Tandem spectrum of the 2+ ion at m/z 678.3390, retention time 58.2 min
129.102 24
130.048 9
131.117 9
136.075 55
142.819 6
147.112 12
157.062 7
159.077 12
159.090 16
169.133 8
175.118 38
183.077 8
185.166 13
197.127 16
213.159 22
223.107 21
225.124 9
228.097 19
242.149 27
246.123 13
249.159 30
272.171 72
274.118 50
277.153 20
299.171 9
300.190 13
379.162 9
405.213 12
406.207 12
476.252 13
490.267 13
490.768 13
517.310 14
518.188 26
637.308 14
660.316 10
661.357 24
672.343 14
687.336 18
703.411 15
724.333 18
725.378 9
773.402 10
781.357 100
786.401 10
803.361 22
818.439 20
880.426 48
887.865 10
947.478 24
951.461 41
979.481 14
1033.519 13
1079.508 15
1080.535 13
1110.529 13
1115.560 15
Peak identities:
- y1 +R, 175.118
- y7, 637.308
- y8 +S, 724.333
- y9 +G, 781.357
- y10 +V, 880.426
- y11 +A, 951.461
- y12 +Q, 1079.508
- b2 +YL, 277.153
- b3 +Q, 405.213
- b4 +A, 476.252
- a2, 249.159
- int. QAV, 299.171
- immonium Y, 136.075
Peptide candidates:
#1 YLQAVGSFGGGGSR (confidence 0.99)
Modifications: none; Error: +0.4 ppm; Explained intensity: 36%; Bonds covered: 7 of 13; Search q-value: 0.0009; Stretches of unproven order: Y1-L2, F8-S13

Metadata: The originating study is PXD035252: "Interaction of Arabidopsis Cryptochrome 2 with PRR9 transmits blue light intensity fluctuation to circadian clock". This one is from Arabidopsis thaliana. The study asks how blue light intensity reaches the Arabidopsis circadian clock, showing that CRY2 binds the clock protein PRR9 and limits its phosphorylation. Immunoprecipitation-mass spectrometry of PRR9-GFP from blue-light-exposed transgenic seedlings, in biological replicates, was used to map in vivo PRR9 phosphorylation sites. Recorded for this sample: genotype: PRR9:PRR9-GFP transgenic; material: seedlings; treatment: blue light 40 µmol m-2 s-1; time: 5 h blue light from ZT0 (ZT5); medium: MS medium with 3% sucrose; extract: GFP-Trap immunoprecipitation of PRR9-GFP, on-bead trypsin digest. The proteins were cleaved with trypsin. Data were collected with HCD fragmentation on Orbitrap Fusion Lumos.